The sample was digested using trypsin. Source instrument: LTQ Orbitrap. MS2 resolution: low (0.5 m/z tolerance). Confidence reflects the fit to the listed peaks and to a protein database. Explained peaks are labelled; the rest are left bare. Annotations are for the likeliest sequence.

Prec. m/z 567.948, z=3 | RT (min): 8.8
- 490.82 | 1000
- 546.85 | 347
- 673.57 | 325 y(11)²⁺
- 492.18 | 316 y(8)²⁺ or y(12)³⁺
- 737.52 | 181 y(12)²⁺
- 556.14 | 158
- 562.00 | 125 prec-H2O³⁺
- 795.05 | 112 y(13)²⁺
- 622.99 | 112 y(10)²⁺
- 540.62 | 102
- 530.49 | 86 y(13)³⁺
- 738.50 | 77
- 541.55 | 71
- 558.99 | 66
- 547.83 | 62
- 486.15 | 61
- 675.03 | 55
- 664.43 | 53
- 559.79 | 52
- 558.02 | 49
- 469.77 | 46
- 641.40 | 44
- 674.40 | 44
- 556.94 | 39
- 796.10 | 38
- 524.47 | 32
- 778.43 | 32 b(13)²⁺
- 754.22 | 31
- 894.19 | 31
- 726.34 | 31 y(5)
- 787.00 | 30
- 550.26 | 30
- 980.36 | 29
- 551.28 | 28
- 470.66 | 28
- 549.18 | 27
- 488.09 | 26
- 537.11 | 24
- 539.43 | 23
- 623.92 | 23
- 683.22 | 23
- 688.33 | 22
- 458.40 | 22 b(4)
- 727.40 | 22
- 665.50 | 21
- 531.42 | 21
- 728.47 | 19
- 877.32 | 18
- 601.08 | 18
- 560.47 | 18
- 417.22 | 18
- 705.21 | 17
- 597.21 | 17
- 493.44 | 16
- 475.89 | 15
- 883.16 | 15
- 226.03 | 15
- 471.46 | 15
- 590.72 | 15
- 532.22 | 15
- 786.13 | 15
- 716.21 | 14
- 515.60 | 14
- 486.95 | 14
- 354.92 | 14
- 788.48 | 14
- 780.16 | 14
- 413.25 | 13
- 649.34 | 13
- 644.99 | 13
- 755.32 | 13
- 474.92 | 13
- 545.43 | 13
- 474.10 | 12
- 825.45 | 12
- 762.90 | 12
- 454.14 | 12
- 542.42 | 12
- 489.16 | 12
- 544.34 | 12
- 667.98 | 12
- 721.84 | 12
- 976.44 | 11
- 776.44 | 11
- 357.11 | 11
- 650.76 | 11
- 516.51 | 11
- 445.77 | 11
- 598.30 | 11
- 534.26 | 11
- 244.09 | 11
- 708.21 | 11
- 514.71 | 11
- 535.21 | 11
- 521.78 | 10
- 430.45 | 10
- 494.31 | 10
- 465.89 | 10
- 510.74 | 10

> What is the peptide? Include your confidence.
IDKTTC[+57.0215]TGVEM[+15.9949]FRK
P(correct): 99%